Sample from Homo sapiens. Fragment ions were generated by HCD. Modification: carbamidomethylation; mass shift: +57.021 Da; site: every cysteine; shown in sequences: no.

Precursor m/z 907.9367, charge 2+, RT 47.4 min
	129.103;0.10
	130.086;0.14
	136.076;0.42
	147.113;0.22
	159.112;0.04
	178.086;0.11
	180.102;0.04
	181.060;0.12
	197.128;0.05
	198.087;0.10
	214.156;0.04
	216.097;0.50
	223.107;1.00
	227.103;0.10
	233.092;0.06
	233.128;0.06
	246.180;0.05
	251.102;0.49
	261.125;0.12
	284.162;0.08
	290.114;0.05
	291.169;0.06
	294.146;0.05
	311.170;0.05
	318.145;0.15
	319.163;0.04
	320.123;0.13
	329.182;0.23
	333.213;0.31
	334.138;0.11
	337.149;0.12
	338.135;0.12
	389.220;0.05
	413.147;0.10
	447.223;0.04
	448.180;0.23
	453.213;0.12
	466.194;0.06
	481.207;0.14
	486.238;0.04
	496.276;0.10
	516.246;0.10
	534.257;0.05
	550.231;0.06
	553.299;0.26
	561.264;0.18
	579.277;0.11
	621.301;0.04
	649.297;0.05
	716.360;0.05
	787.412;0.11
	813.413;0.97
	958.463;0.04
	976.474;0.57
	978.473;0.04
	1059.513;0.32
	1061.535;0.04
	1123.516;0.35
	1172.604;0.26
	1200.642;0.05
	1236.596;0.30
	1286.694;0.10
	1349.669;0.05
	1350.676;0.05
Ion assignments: a2 223.107, y7 813.413, y8 976.474, int SQ 216.097, b2 251.102, Imm-Y 136.076, y9 1123.516, y9-CH4SO 1059.513, y3 333.213, y10 1236.596, y10-CH4SO 1172.604, y5 553.299, b4-H2O 448.180, int SQL 329.182, y1 147.113, b5-H2O 561.264, int PYG 318.145, y1-NH3 130.086, int YPYG 481.207, b3-H2O 320.123, int LM[Oxidation] 261.125, b3 338.135, b5 579.277, y1-H2O 129.103, int SQ-H2O 198.087, y4 496.276, b4 466.194, b2-H2O 233.092, int SQL-H2O 311.170, y11 isotope 1350.676, y6 716.360, y2 246.180, y11 1349.669, y8-H2O 958.463
Peptide candidates: {"SYSQLLM[Oxidation]YPYGYSVK": 0.99}
Chemical formula: C85H123N17O25S
Monoisotopic mass: 1813.8597 Da
Precursor error: -0.5 ppm
Bonds covered: 13 of 14
Organism: Homo sapiens
Precursor neutral mass: 1813.859 Da
Order not shown by the fragments: S1-Y2